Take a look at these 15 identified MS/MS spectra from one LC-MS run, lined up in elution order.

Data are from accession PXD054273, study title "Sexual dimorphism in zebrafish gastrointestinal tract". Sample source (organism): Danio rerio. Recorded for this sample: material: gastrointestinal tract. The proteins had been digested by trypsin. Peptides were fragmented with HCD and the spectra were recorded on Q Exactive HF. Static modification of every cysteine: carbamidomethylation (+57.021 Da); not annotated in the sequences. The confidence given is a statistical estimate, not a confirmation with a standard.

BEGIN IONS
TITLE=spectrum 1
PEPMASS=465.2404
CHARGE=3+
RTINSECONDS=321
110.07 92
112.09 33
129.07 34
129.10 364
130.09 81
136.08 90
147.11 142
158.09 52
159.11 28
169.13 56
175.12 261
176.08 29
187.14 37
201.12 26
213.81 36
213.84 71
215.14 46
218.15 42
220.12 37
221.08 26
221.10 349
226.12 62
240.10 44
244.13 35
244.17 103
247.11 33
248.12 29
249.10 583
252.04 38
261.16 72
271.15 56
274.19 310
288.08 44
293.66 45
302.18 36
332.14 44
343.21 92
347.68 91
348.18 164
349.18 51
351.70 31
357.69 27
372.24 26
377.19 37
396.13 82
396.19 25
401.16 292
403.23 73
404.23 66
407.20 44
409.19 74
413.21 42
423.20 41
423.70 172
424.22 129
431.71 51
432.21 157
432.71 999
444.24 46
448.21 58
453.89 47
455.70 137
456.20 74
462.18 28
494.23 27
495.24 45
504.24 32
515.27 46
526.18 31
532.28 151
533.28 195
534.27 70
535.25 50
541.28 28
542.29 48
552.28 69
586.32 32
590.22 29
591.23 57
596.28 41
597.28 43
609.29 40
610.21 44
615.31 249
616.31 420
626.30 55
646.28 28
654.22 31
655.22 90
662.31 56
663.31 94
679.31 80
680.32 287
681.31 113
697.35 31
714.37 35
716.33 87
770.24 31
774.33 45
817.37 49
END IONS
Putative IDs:
1) KKEEAQQQYNK (confident)
Elemental formula: C59H96N18O21 | Bond coverage: 7 of 10
Explained peaks: 147.11: y1 +K, 261.16: y2 +N, 424.22: y3 +Y, 552.28: y4 +Q, 129.10: b2(2+) +KK, 586.32: b5 +EEA, 293.66: b5(2+), 714.37: b6 +Q, 357.69: b6(2+), 130.09: y1-NH3, 244.13: y2-NH3, 534.27: y4-H2O, 535.25: y4-NH3, 663.31: y5-NH3, 396.19: y6-NH3(2+), 431.71: y7-NH3(2+), 697.35: b6-NH3, 349.18: b6-NH3(2+), 413.21: b7-NH3(2+), 136.08: immonium Y

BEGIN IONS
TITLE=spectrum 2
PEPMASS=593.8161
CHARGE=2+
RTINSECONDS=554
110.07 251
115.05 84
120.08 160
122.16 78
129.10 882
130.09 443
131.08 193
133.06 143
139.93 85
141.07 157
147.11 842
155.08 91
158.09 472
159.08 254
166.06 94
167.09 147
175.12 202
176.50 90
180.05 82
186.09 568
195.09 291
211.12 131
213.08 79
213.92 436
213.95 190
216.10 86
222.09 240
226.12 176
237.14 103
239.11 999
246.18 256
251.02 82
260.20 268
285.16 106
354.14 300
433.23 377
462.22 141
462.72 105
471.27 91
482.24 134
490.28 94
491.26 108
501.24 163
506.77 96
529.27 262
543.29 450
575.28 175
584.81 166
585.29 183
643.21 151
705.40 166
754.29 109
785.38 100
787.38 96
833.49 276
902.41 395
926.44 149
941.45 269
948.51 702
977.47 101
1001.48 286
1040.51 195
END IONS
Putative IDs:
1) THDKITNMVK (confident)
Elemental formula: C50H87N15O16S | Bond coverage: 7 of 9
Explained peaks: 147.11: y1 +K, 246.18: y2 +V, 491.26: y4 +NM, 705.40: y6 +IT, 833.49: y7 +K, 948.51: y8 +D, 543.29: y9(2+) +H, 239.11: b2 +TH, 354.14: b3 +D, 482.24: b4 +K, 941.45: b8, 1040.51: b9 +V, 129.10: y1-H2O, 130.09: y1-NH3, 575.28: y5-NH3, 462.22: b8-H2O(2+), 462.72: b8-NH3(2+), 211.12: a2, 584.81: precursor-H2O(2+), 216.10: internal TN, 110.07: immonium H

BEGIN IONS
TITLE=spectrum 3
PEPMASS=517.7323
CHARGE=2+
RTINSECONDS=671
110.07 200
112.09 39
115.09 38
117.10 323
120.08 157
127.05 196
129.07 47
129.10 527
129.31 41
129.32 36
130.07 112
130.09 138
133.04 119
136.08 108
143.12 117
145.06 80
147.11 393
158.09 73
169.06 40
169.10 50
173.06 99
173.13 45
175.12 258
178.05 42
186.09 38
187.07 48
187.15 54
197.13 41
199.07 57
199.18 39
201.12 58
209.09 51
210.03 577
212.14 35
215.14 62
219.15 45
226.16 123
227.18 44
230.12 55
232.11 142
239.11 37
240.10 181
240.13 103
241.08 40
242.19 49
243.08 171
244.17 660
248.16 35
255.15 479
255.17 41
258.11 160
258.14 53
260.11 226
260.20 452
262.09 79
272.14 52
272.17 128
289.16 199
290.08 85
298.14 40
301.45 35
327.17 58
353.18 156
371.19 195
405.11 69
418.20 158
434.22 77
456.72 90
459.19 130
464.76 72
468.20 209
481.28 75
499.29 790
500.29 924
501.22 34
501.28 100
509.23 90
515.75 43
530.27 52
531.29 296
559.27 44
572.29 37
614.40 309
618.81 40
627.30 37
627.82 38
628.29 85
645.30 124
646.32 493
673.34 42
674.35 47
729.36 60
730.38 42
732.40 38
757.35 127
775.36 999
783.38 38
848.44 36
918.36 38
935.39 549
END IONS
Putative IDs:
1) VCEDLENR (confident)
Elemental formula: C40H67N13O17S | Bond coverage: 7 of 7
Explained peaks: 175.12: y1 +R, 289.16: y2 +N, 418.20: y3 +E, 531.29: y4 +L, 646.32: y5 +D, 775.36: y6 +E, 935.39: y7 +C, 468.20: y7(2+), 260.11: b2 +VC, 158.09: y1-NH3, 272.14: y2-NH3, 757.35: y6-H2O, 918.36: y7-NH3, 459.19: y7-H2O(2+), 232.11: a2, 405.11: internal CED, 112.09: immonium R-NH3, 133.04: immonium C(cam)

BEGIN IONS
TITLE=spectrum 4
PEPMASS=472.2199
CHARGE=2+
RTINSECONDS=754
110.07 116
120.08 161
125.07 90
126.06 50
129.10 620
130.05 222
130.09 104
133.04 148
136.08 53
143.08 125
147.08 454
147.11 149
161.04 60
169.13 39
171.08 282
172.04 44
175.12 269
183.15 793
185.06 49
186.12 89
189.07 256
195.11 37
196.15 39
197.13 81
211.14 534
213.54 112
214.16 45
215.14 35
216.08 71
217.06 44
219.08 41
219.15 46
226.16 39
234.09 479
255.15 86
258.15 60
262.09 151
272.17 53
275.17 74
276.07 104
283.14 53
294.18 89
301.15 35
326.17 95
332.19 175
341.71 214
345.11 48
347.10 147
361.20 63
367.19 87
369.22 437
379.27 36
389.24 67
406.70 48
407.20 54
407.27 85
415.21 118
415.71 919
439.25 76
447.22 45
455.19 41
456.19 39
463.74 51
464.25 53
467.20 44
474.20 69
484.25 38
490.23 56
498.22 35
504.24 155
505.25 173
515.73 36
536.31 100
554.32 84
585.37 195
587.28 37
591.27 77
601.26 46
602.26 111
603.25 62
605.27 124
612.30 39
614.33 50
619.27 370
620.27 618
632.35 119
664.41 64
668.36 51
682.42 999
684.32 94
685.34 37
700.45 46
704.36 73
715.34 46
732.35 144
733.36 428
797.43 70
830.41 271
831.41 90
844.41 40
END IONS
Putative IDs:
1) CDAIDPPR (probable)
Elemental formula: C38H62N12O14S | Bond coverage: 6 of 7
Explained peaks: 175.12: y1 +R, 272.17: y2 +P, 369.22: y3 +P, 484.25: y4 +D, 276.07: b2 +CD, 347.10: b3 +A, 255.15: y2-NH3, 133.04: a1

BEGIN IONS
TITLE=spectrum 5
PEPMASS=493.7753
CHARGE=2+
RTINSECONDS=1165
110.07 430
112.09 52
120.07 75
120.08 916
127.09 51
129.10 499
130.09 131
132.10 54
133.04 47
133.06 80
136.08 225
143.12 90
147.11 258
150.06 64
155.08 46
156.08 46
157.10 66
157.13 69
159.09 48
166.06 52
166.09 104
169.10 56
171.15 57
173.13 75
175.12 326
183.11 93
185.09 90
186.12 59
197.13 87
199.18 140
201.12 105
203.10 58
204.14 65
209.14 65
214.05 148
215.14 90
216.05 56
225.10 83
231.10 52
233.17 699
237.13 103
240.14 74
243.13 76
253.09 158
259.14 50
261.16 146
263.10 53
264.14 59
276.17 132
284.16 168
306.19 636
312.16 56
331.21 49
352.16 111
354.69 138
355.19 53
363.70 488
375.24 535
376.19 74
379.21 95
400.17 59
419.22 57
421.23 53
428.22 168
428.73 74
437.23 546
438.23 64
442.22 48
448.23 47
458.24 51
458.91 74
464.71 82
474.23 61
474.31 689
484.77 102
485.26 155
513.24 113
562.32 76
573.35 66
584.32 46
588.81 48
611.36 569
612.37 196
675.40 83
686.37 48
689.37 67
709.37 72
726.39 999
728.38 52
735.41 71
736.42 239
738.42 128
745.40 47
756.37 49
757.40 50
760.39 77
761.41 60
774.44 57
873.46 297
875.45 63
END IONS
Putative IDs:
1) LFDHVVTR (confident)
Elemental formula: C45H71N13O12 | Bond coverage: 7 of 7
Explained peaks: 175.12: y1 +R, 276.17: y2 +T, 375.24: y3 +V, 474.31: y4 +V, 611.36: y5 +H, 306.19: y5(2+), 726.39: y6 +D, 363.70: y6(2+), 873.46: y7 +F, 437.23: y7(2+), 261.16: b2 +LF, 376.19: b3 +D, 513.24: b4 +H, 259.14: y2-NH3, 709.37: y6-NH3, 354.69: y6-H2O(2+), 355.19: y6-NH3(2+), 428.22: y7-H2O(2+), 233.17: a2, 484.77: precursor-H2O(2+), 485.26: precursor-NH3(2+), 173.13: internal VT-CO, 183.11: internal VT-H2O, 201.12: internal VT, 209.14: internal HV-CO, 225.10: internal DH-CO, 237.13: internal HV, 253.09: internal DH, 263.10: internal FD, 352.16: internal DHV, 400.17: internal FDH, 110.07: immonium H, 112.09: immonium R-NH3, 120.08: immonium F

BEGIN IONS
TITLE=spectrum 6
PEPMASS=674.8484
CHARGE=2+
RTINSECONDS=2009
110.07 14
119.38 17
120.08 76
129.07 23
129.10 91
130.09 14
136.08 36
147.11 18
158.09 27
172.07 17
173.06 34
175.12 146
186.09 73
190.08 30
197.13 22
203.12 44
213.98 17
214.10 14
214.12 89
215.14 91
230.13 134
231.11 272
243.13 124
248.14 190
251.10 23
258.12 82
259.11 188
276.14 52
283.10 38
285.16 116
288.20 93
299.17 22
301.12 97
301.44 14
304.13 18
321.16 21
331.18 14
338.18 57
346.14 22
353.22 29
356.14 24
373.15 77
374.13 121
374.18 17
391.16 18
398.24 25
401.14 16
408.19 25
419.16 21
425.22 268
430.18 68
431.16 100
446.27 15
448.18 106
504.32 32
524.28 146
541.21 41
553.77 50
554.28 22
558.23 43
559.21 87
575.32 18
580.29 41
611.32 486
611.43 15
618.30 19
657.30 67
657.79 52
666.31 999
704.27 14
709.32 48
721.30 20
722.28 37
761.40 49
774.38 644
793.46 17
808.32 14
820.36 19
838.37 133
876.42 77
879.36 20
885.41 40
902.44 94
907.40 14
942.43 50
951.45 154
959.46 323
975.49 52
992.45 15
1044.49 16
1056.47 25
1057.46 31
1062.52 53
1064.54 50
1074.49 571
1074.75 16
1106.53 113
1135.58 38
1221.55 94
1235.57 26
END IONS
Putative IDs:
1) VNALIEEGQYGR (probable)
Elemental formula: C58H93N17O20 | Bond coverage: 7 of 11
Explained peaks: 175.12: y1 +R, 580.29: y5, 709.32: y6 +E, 838.37: y7 +E, 951.45: y8 +I, 1064.54: y9 +L, 1135.58: y10 +A, 214.12: b2 +VN, 285.16: b3 +A, 398.24: b4 +L, 158.09: y1-NH3, 820.36: y7-H2O, 136.08: immonium Y
Likely interfering peptide: QFDGQYSVSYR [z=2] - 276.14: b2, 338.18: y2, 391.16: b3, 425.22: y3, 448.18: b4, 524.28: y4, 611.32: y5, 774.38: y6, 902.44: y7, 959.46: y8, 1074.49: y9, 1221.55: y10

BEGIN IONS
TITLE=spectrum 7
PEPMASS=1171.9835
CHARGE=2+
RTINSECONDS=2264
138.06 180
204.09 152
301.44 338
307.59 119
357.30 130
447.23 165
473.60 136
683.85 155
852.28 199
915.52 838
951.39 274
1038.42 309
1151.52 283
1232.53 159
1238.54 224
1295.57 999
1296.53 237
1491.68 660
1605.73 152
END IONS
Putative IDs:
1) CLSCGCNPVGSLSTQCDNTGR (probable)
Elemental formula: C88H147N31O36S4 | Bond coverage: 8 of 20
Explained peaks: 447.23: y4, 951.39: y8, 1038.42: y9 +S, 1151.52: y10 +L, 1238.54: y11 +S, 1295.57: y12 +G, 1491.68: y14 +PV, 1605.73: y15 +N, 852.28: b7

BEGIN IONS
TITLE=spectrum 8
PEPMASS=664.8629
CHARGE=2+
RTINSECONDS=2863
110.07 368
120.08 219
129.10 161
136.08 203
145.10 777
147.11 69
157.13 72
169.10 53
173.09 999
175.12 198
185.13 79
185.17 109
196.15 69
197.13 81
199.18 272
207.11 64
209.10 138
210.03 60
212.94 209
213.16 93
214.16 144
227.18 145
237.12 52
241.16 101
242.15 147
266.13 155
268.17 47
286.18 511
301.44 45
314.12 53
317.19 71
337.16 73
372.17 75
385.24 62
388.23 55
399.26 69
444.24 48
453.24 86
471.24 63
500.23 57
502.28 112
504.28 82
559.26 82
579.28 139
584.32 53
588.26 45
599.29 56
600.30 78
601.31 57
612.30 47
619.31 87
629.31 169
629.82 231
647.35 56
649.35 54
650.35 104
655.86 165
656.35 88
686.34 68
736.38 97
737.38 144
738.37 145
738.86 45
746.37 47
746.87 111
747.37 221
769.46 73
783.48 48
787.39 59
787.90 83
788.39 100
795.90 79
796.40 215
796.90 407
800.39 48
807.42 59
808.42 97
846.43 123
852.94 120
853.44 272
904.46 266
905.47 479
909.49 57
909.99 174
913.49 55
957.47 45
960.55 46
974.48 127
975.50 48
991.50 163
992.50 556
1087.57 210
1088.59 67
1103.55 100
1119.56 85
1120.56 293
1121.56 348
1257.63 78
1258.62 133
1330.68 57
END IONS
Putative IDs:
1) QILQNIDISER (probable)
Elemental formula: C56H97N17O20 | Bond coverage: 6 of 10
Explained peaks: 175.12: y1 +R, 504.28: y4 +ISE, 619.31: y5 +D, 846.43: y7 +NI, 974.48: y8 +Q, 1087.57: y9 +L, 242.15: b2 +QI, 957.47: y8-NH3, 807.42: b7-H2O, 808.42: b7-NH3, 214.16: a2, 655.86: precursor-H2O(2+), 656.35: precursor-NH3(2+)
Likely interfering peptide: TALIVYAHQSPASFNAAAR [z=3] - 173.09: b2, 286.18: b3, 317.19: y3, 388.23: y4, 502.28: y5, 904.46: y9, 991.50: y10

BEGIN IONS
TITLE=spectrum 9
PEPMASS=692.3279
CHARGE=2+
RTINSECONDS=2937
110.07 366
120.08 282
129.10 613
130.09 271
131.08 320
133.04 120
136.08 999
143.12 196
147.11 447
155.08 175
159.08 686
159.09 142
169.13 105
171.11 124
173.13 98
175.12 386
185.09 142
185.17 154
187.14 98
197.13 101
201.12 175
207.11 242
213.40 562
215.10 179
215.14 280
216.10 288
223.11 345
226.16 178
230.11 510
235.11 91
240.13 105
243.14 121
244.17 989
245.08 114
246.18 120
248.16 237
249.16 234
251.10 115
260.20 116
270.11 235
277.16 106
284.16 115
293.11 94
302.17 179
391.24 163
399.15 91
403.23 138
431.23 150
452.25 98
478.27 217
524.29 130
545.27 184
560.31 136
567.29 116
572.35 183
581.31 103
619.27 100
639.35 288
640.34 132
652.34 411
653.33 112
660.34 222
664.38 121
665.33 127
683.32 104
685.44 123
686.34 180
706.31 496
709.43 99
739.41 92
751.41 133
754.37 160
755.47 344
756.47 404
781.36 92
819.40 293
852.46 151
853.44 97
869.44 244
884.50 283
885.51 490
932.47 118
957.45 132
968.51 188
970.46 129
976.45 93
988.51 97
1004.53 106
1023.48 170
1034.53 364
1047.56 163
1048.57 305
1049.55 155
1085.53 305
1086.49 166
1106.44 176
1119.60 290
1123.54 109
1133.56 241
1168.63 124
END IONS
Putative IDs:
1) SYSNLLSFCHR (confident)
Elemental formula: C60H90N18O18S | Bond coverage: 6 of 10
Explained peaks: 175.12: y1 +R, 619.27: y4 +FCH, 706.31: y5 +S, 819.40: y6 +L, 932.47: y7 +L, 1133.56: y9 +SN, 567.29: y9(2+), 251.10: b2 +SY, 660.34: b6-H2O, 223.11: a2, 683.32: precursor-H2O(2+), 110.07: immonium H, 120.08: immonium F, 133.04: immonium C(cam), 136.08: immonium Y

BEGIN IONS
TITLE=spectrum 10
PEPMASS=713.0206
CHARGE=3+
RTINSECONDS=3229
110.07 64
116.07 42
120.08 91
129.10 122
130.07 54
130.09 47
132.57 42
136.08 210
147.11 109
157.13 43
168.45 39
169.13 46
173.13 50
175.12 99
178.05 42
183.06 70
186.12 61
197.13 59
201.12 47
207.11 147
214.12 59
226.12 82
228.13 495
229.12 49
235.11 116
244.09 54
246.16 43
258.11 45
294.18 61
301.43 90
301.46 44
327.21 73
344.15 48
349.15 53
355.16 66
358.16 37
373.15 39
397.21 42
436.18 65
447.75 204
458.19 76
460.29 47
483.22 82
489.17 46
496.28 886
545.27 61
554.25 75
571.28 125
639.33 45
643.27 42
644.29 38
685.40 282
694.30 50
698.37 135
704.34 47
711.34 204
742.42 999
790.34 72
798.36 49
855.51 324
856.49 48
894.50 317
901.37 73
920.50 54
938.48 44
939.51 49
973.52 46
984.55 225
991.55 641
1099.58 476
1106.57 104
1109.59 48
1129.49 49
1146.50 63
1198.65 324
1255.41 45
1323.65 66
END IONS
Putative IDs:
1) AYNSPQEQLDPPVTSIYSK (confident)
Elemental formula: C95H145N23O33 | Bond coverage: 10 of 18
Explained peaks: 147.11: y1 +K, 397.21: y3 +YS, 698.37: y6 +TSI, 894.50: y8 +PV, 447.75: y8(2+), 991.55: y9 +P, 496.28: y9(2+), 1106.57: y10 +D, 235.11: b2 +AY, 349.15: b3 +N, 436.18: b4 +S, 790.34: b7 +PQE, 1146.50: b10 +QLD, 129.10: y1-H2O, 130.09: y1-NH3, 643.27: b6-H2O, 901.37: b8-NH3, 1129.49: b10-NH3, 207.11: a2, 355.16: internal PQE, 483.22: internal PQEQ, 711.34: internal PQEQLD, 136.08: immonium Y
Likely interfering peptide: INVDEIGPQTLAR [z=2] - 175.12: y1, 228.13: b2, 246.16: y2, 327.21: b3, 460.29: y4, 571.28: b5, 685.40: y6, 742.42: y7, 855.51: y8, 984.55: y9, 1099.58: y10, 1198.65: y11

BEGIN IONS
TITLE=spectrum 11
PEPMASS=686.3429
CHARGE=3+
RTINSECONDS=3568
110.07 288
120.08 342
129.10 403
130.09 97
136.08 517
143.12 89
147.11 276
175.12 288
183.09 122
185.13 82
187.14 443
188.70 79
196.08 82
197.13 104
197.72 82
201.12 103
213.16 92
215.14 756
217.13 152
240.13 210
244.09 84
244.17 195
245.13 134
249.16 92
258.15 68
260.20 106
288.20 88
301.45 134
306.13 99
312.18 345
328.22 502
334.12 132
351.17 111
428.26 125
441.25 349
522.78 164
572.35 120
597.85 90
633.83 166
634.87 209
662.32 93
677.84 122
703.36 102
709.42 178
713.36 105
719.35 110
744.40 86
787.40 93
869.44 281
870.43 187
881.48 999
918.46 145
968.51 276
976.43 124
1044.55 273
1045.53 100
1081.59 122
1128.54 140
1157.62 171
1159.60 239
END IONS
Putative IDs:
1) (pyro)-QKEDSYEIIVCHANVIR (confident)
Elemental formula: C89H141N25O29S | Bond coverage: 9 of 16
Explained peaks: 175.12: y1 +R, 288.20: y2 +I, 572.35: y5 +ANV, 709.42: y6 +H, 869.44: y7 +C, 968.51: y8 +V, 1081.59: y9 +I, 597.85: y10(2+) +I, 240.13: b2 +(pyro)-QK, 976.43: b8, 351.17: b3-H2O, 110.07: immonium H, 136.08: immonium Y
Likely interfering peptide: TLLYPQDLPVGR [z=2] - 215.14: b2, 328.22: b3, 428.26: y4, 881.48: y8, 1044.55: y9

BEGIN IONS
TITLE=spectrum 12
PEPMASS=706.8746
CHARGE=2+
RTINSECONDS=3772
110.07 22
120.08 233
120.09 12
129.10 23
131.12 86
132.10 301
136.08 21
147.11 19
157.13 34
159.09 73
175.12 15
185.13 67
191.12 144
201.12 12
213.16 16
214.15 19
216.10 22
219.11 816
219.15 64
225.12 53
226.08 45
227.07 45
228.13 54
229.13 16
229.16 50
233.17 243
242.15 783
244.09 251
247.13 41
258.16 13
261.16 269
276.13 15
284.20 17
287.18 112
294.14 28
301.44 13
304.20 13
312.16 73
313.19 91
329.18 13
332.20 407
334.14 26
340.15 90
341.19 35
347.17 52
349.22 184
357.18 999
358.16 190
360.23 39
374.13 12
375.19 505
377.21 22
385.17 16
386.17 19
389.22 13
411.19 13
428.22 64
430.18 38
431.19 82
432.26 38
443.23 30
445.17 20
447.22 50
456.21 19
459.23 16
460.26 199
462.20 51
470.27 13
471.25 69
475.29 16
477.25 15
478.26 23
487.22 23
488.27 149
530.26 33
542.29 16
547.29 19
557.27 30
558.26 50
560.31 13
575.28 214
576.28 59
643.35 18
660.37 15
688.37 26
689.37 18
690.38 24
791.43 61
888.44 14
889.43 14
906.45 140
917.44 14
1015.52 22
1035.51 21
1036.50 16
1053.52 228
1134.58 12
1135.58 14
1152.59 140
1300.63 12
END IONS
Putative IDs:
1) LFVFDTNTNTIK (confident)
Elemental formula: C65H101N15O20 | Bond coverage: 7 of 11
Explained peaks: 147.11: y1 +K, 475.29: y4 +NTI, 690.38: y6 +NT, 791.43: y7 +T, 906.45: y8 +D, 1053.52: y9 +F, 1152.59: y10 +V, 261.16: b2 +LF, 360.23: b3 +V, 129.10: y1-H2O, 888.44: y8-H2O, 889.43: y8-NH3, 1035.51: y9-H2O, 1036.50: y9-NH3, 1134.58: y10-H2O, 233.17: a2, 120.08: immonium F, 1135.58: y10-H2O iso1

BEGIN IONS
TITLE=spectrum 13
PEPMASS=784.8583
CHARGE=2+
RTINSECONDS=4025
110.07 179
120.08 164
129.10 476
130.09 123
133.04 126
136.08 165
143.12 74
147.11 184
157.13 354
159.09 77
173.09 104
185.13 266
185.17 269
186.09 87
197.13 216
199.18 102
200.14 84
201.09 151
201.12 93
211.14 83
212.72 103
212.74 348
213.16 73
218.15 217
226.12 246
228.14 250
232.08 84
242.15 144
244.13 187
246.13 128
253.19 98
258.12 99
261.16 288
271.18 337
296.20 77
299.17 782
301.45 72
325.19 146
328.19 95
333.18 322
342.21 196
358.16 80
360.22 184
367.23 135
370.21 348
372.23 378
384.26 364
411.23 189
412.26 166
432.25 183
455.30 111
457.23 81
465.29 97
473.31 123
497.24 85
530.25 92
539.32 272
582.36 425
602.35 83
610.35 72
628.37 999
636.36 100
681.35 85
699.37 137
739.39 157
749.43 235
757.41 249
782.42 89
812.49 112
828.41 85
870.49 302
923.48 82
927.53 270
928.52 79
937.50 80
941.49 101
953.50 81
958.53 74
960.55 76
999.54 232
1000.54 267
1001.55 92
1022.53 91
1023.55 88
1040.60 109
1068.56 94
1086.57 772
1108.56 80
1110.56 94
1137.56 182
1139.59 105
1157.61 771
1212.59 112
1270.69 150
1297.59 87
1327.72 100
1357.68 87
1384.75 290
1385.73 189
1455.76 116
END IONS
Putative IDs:
1) EAACDCLFEIVNK (probable)
Elemental formula: C66H105N17O23S2 | Bond coverage: 10 of 12
Explained peaks: 147.11: y1 +K, 261.16: y2 +N, 360.22: y3 +V, 473.31: y4 +I, 602.35: y5 +E, 749.43: y6 +F, 1022.53: y8 +CL, 1137.56: y9 +D, 1297.59: y10 +C, 201.09: b2 +EA, 129.10: y1-H2O, 130.09: y1-NH3, 342.21: y3-H2O, 455.30: y4-H2O, 173.09: a2, 244.13: a3, 120.08: immonium F, 133.04: immonium C(cam)

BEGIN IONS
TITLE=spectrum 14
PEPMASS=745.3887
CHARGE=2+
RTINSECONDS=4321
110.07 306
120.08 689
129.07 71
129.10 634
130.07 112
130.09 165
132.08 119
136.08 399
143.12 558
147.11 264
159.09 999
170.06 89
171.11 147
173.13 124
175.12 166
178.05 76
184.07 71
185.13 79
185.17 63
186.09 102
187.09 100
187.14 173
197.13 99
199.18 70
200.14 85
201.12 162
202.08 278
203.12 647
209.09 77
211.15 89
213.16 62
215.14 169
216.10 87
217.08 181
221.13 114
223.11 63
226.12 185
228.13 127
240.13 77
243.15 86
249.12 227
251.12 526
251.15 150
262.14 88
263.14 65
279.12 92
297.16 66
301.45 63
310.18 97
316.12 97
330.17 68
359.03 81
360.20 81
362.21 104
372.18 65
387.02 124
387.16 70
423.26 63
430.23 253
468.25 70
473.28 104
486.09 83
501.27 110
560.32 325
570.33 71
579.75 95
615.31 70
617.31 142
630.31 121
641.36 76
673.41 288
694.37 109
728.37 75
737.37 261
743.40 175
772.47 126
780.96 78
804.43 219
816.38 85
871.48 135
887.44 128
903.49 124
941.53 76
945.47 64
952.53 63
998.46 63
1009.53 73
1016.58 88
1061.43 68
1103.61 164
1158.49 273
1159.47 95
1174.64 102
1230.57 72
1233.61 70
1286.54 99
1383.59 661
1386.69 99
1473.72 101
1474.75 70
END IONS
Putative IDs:
1) NSNASLVYAFLYK (confident)
Elemental formula: C70H104N16O20 | Bond coverage: 11 of 12
Explained peaks: 147.11: y1 +K, 310.18: y2 +Y, 423.26: y3 +L, 570.33: y4 +F, 641.36: y5 +A, 804.43: y6 +Y, 903.49: y7 +V, 1016.58: y8 +L, 1103.61: y9 +S, 1174.64: y10 +A, 202.08: b2 +NS, 316.12: b3 +N, 387.16: b4 +A, 129.10: y1-H2O, 130.09: y1-NH3, 184.07: b2-H2O, 120.08: immonium F, 136.08: immonium Y
Likely interfering peptide: GLWYDFHTGNSLISSGEEIKLEAPADK [z=4] - 171.11: b2, 430.23: y4, 630.31: y6, 743.40: y7, 871.48: y8

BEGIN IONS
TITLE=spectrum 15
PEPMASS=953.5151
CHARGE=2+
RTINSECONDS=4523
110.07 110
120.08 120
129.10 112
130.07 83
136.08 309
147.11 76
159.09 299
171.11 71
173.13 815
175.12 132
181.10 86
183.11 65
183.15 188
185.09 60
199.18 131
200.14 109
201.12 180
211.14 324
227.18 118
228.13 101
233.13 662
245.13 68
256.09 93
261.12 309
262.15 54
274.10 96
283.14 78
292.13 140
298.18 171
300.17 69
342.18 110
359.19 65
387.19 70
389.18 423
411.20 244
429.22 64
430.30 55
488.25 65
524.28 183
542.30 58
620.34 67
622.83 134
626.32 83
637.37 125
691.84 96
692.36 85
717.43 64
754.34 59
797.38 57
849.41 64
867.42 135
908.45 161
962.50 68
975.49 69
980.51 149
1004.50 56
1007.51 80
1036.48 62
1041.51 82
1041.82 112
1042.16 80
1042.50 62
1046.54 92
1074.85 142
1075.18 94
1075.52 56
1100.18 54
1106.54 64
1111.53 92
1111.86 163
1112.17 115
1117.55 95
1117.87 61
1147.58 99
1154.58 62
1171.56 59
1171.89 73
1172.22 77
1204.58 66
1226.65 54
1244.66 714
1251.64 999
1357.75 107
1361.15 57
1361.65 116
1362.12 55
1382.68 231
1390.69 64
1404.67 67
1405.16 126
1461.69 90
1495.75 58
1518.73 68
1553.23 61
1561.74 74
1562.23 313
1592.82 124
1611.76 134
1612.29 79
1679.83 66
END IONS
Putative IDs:
1) LLSPIMPFVSEELFQR (confident)
Elemental formula: C89H140N20O24S | Bond coverage: 9 of 15
Explained peaks: 175.12: y1 +R, 908.45: y7, 1007.51: y8 +V, 1154.58: y9 +F, 1251.64: y10 +P, 626.32: y10(2+), 1382.68: y11 +M, 691.84: y11(2+), 1495.75: y12 +I, 1592.82: y13 +P, 1679.83: y14 +S, 227.18: b2 +LL, 637.37: b6-H2O, 199.18: a2, 120.08: immonium F